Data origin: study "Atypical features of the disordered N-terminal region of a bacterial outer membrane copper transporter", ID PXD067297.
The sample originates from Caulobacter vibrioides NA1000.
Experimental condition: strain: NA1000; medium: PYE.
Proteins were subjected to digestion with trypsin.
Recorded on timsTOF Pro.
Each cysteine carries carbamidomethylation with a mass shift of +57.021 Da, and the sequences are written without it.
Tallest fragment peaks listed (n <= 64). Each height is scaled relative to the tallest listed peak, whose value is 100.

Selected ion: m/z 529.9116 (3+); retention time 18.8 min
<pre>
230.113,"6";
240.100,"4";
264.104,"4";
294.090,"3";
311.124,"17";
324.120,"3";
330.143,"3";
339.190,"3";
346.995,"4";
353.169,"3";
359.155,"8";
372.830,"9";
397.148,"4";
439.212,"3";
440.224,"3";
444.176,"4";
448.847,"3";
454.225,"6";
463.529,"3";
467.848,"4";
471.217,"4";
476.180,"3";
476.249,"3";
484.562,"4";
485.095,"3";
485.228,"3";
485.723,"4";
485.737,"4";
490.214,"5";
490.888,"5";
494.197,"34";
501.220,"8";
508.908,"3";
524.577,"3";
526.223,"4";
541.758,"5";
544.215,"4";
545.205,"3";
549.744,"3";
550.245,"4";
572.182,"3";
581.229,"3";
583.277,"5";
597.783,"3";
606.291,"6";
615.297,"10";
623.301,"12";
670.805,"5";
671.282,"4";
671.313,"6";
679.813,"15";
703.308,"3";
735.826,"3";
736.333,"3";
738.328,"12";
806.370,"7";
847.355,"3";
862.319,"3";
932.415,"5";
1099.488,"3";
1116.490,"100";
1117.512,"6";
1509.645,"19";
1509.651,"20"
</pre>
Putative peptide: TQEIPSGHDPSKYE, probability 99%
Calculated mass: 1586.7213 Da
Precursor mass error: -5.2 ppm
Cleavages seen: 8 of 13
Protein: Protease II PtrB (ptrB, A0A0H3C724)
Taxon: Caulobacter vibrioides
Neutral mass: 1586.713 Da
Termini: one end was not made by the enzyme
Order not shown by the fragments: T1-Q2, P5-S6, G7-H8, P10-S11, Y13-E14
Ion assignments: {"y10": 1116.490, "internal PSGHD": 494.197, "y2": 311.124, "y12^2+": 679.813, "y5": 623.301, "y6": 738.328, "y11^2+": 615.297, "b3": 359.155, "y9-18^2+": 501.220, "y11-18^2+": 606.291, "b4-18": 454.225, "y12-18^2+ iso1": 671.313, "b2": 230.113, "y8": 932.415, "y12-18^2+": 670.805, "internal SGHD": 397.148, "y10-17^2+": 550.245, "y3": 439.212, "internal PSKY": 476.249, "y10-18^2+": 549.744}